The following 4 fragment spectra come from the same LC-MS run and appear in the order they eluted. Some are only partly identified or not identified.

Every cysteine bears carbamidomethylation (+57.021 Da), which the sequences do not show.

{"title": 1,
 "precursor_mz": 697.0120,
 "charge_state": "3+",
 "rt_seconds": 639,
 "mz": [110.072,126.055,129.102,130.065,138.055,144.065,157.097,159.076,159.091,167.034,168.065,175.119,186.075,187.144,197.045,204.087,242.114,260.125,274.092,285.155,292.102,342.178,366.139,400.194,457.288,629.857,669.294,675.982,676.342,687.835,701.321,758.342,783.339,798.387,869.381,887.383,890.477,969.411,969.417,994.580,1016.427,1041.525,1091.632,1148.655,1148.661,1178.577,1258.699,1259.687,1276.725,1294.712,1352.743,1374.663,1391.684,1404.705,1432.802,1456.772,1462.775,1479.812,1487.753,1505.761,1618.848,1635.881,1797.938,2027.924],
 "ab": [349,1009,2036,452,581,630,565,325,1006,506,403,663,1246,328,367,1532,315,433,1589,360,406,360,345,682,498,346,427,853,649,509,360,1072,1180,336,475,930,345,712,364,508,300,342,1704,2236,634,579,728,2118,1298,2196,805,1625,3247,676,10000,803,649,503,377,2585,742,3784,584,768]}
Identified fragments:
y1+ +R 175.119
y4+ +PGK 457.288
y10+ 994.580
y11+ +P 1091.632
y12+ +G 1148.655
y13+ +Q 1276.725
b2+ +GV 157.097
b3+ +Q 285.155
b4+ +G 342.178
b14+ 1258.699
y13-NH3+ 1259.687
a2+ 129.102
HexNAc fragment 138.055
HexNAc fragment 144.065
HexNAc-2H2O 168.065
HexNAc-H2O 186.075
HexNAc 204.087
NeuAc-H2O 274.092
NeuAc 292.102
HexHexNAc 366.139
Y0+ 1432.802
Y1+ 1635.881
internal TG 159.076
Proposed peptide: GVQGPPGPT[+656.2276]GKPGKR, probability 90%
Monoisotopic mass: 2088.0223 Da
Intensity explained: 52%
Order not fixed by the main ion series: G1-V2, P6-K11, P12-K14

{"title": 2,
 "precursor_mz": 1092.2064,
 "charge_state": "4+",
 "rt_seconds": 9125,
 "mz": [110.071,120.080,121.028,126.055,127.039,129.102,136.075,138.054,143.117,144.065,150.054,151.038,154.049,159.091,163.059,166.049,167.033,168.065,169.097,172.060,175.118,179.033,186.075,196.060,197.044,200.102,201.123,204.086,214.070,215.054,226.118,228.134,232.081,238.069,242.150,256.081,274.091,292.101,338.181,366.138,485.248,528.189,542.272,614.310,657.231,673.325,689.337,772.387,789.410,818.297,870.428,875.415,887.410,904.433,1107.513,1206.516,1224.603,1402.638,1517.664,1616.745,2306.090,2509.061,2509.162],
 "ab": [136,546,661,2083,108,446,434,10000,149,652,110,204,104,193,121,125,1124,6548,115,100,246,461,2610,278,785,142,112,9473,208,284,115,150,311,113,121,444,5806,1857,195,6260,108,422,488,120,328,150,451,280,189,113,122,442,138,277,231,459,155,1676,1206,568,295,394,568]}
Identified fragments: nothing assigned
Proposed peptide: no peptide assigned

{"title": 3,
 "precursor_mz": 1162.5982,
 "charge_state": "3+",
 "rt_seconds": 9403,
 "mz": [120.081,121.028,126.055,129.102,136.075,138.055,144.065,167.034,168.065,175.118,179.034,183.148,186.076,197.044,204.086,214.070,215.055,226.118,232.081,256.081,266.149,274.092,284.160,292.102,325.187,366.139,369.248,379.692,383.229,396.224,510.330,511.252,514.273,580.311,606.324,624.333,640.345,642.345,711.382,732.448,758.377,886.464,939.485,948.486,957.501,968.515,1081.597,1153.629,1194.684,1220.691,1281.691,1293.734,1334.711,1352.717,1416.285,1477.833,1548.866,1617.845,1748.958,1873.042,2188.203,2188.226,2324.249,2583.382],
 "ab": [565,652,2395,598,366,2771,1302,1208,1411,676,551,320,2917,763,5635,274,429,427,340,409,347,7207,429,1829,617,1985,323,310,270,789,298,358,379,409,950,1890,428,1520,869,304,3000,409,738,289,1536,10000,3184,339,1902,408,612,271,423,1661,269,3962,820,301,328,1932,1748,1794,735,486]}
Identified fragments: nothing assigned
Proposed peptide: unassigned

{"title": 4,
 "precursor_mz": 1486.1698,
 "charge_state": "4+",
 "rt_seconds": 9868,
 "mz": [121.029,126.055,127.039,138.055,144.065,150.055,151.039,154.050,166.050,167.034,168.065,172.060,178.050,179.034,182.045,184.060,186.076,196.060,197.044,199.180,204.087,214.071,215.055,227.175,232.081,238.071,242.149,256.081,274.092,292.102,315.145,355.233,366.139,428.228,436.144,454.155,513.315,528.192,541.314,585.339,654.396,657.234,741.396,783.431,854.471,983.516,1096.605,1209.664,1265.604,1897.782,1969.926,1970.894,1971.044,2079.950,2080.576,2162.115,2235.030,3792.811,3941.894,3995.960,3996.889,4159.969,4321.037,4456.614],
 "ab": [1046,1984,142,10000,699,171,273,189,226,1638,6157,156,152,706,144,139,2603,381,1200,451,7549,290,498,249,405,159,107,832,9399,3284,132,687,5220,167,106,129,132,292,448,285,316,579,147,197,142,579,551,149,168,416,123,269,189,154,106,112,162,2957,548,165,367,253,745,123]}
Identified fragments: nothing assigned
Proposed peptide: not identified

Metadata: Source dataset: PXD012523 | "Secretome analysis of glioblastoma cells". Sample species: Homo sapiens. The study asks which proteins glioblastoma cells secrete under hypoxia in a PERK-dependent way. Conditioned serum-free media from LN308 cells were collected after 72 h under hypoxia or normoxia, with or without the PERK inhibitor GSK2606414, and analysed by label-free shotgun proteomics. Sample conditions: strain: LN308 glioblastoma cell line; material: conditioned medium (secretome); medium: serum-free DMEM; extract: ethanol-precipitated proteins, tryptic digest. enzyme=trypsin. Spectra from Q Exactive.